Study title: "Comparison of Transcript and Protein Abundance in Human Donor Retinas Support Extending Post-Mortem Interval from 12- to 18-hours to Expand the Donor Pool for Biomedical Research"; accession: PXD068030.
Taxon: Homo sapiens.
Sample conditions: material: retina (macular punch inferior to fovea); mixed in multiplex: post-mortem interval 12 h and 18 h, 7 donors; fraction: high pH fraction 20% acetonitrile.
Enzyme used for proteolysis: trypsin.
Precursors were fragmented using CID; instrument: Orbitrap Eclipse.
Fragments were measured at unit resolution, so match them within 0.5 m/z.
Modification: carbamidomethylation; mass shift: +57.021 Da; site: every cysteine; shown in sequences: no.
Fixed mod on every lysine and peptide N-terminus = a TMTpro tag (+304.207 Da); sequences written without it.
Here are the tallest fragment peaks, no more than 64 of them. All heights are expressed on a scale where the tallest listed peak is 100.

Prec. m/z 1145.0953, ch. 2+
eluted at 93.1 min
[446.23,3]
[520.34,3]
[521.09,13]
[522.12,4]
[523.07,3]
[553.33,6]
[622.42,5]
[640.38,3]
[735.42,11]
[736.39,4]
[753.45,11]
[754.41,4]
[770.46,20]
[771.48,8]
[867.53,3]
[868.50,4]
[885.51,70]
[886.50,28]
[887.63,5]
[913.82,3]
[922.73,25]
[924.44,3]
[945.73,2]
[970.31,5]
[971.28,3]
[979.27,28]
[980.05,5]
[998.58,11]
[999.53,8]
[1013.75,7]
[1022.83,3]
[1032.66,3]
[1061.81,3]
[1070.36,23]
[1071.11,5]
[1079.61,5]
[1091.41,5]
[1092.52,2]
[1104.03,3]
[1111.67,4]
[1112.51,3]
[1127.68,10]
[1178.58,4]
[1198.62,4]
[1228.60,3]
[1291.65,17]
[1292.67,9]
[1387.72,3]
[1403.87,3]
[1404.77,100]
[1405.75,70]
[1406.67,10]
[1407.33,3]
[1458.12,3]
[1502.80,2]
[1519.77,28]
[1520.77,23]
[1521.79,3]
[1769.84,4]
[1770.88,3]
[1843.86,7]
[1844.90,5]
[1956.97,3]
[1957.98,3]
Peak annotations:
446.23,y4+
770.46,y7+
885.51,y8+
998.58,y9+
1111.67,y10+
1198.62,y11+
1769.84,y16+
520.34,b2+
1091.41,b7+
1178.58,b8+
1291.65,b9+
1404.77,b10+
1519.77,b11+
1843.86,b14+
1956.97,b15+
753.45,y7-NH3+
867.53,y8-H2O+
868.50,y8-NH3+
1387.72,b10-NH3+
1502.80,b11-NH3+
754.41,y7-NH3+ 13C
771.48,y7+ 13C
886.50,y8+ 13C
999.53,y9+ 13C
1092.52,b7+ 13C
1112.51,y10+ 13C
1292.67,b9+ 13C
1405.75,b10+ 13C
1520.77,b11+ 13C
1770.88,y16+ 13C
1844.90,b14+ 13C
1957.98,b15+ 13C
Peptide: NTPETDESLIDPNILSLN, 90%
PTMs: only the fixed ones
Error: +2.3 ppm
Intensity explained: 69%
Bonds covered: 8 of 17
Organism: Homo sapiens